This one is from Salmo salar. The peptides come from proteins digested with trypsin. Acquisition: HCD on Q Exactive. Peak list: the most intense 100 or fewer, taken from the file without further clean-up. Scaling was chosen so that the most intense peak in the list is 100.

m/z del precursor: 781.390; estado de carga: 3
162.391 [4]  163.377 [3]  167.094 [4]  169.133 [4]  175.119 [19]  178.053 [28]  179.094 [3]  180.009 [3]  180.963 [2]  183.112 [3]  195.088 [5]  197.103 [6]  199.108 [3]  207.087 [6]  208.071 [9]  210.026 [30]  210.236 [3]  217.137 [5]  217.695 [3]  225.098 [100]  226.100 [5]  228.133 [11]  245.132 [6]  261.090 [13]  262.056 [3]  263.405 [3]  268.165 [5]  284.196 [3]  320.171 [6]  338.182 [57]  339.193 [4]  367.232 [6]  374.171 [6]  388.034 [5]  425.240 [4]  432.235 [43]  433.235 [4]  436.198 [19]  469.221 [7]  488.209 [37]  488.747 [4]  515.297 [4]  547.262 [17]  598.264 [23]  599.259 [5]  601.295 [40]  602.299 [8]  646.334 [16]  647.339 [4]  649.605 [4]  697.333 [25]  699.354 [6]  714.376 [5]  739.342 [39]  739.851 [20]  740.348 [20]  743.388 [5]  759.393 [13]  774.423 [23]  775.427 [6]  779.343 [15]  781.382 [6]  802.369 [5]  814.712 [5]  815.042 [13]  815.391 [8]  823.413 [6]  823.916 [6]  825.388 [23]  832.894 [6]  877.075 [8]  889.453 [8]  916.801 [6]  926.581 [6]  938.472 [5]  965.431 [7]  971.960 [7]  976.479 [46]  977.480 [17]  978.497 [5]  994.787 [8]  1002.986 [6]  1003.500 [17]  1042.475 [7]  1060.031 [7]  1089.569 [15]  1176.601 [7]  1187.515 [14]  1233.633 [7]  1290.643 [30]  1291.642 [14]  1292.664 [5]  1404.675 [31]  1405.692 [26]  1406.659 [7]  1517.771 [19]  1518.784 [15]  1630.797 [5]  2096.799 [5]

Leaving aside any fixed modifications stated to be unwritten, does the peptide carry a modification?
No, none to report.

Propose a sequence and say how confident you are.
SHLMEVQLNGGSISDKVDWAR
Probability correct: 0.99

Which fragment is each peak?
{"175.119": "y1", "197.103": "a2", "207.087": "b2-H2O", "217.137": "int. LM-CO", "225.098": "b2", "226.100": "b2 13C", "228.133": "int. VQ", "245.132": "int. LM", "261.090": "int. ME", "320.171": "b3-H2O", "338.182": "b3", "374.171": "int. LME", "432.235": "y3", "433.235": "y3 13C", "469.221": "b4", "488.747": "y8++", "547.262": "y4", "598.264": "b5", "646.334": "y5", "647.339": "y5 13C", "697.333": "b6", "759.393": "y14++", "774.423": "y6", "775.427": "y6 13C", "823.413": "y15++", "823.916": "y15++ 13C", "825.388": "b7", "889.453": "y7", "938.472": "b8", "976.479": "y8", "977.480": "y8 13C", "1002.986": "y18++", "1089.569": "y9", "1176.601": "y10", "1233.633": "y11", "1290.643": "y12", "1291.642": "y12 13C", "1404.675": "y13", "1517.771": "y14", "1518.784": "y14 13C"}

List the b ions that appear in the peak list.
b2, b3, b4, b5, b6, b7 and b8.

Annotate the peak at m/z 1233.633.
The peak at m/z 1233.633 comes from y11, that is, the last 11 residues (GSISDKVDWAR), charge 1+.

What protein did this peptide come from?
Large ribosomal subunit protein uL3 (rpl3, B5DGJ6), residues 178 to 198 (shared; other genes: 2).

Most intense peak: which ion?
The ion at m/z 225.098 is b2, corresponding to the first 2 residues (SH), charge 1+.